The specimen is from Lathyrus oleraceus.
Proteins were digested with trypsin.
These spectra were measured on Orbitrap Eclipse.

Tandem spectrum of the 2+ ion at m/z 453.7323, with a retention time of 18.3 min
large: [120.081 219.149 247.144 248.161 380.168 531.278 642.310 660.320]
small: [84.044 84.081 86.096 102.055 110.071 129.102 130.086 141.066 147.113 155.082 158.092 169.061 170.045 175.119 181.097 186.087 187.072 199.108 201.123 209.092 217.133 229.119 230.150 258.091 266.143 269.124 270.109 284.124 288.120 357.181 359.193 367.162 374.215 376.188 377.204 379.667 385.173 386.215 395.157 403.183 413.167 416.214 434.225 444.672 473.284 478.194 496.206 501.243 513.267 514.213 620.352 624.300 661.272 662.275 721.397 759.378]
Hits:
- FVEPGETK	99%
Modifications: none; Mass error: +0.7 ppm; Backbone bonds with an ion: 6 of 7; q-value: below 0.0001; Source protein: 3-isopropylmalate dehydratase (KIW84_077062, A0A9D5A355); Taxon: Pisum sativum; Measured neutral mass: 905.450 Da; Order taken from the database: F1-V2
Annotation: 84.044 imm E-H2O; 84.081 imm K-NH3; 102.055 imm E; 120.081 imm F; 129.102 y1-H2O; 130.086 y1-NH3; 147.113 y1; 155.082 int PG; 169.061 int GE-H2O; 187.072 int GE; 201.123 int VE-CO; 219.149 a2; 229.119 int VE; 230.150 y2-H2O; 247.144 b2; 248.161 y2; 266.143 y5²⁺; 270.109 int GET-H2O; 284.124 int EPG; 288.120 int GET; 359.193 y3-H2O; 376.188 b3; 377.204 y3; 385.173 int PGET; 413.167 int EPGE; 416.214 y4-H2O; 434.225 y4; 513.267 y5-H2O; 531.278 y5; 642.310 y6-H2O; 660.320 y6